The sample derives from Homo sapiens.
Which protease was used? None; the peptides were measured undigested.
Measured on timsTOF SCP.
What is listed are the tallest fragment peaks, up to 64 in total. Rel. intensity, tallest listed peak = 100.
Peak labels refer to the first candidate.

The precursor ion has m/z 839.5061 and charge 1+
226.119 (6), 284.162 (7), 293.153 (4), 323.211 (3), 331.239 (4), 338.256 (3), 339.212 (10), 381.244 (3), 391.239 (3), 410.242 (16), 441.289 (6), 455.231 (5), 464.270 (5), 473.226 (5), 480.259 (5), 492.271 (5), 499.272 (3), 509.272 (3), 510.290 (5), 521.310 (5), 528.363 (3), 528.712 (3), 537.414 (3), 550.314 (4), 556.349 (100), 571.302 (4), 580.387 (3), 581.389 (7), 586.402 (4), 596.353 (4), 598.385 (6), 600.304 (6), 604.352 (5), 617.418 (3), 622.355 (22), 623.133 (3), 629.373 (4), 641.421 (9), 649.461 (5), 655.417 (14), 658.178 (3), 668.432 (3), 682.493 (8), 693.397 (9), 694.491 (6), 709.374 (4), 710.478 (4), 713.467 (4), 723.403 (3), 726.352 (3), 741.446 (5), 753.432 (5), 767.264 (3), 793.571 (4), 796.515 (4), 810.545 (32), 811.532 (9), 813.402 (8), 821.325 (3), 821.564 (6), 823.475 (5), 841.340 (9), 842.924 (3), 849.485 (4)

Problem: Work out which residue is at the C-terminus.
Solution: That is lysine (K).

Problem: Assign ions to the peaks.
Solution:
m/z 331.239: y3
m/z 556.349: y5
m/z 655.417: y6
m/z 284.162: b3
m/z 509.272: b5
m/z 622.355: b6
m/z 693.397: b7
m/z 441.289: y4-18
m/z 604.352: b6-18
m/z 410.242: internal PQIA

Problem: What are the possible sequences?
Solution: PSVPQIAK
Confidence in the match: 99%

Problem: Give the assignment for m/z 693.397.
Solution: The peak at m/z 693.397 belongs to b7, i.e. the first 7 residues (PSVPQIA), charge 1+.

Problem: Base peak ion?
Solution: Identity of m/z 556.349: y5 - the last 5 residues (PQIAK), charge 1+.

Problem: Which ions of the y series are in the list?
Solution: y3, y5 and y6.

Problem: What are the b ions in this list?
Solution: b3, b5, b6 and b7.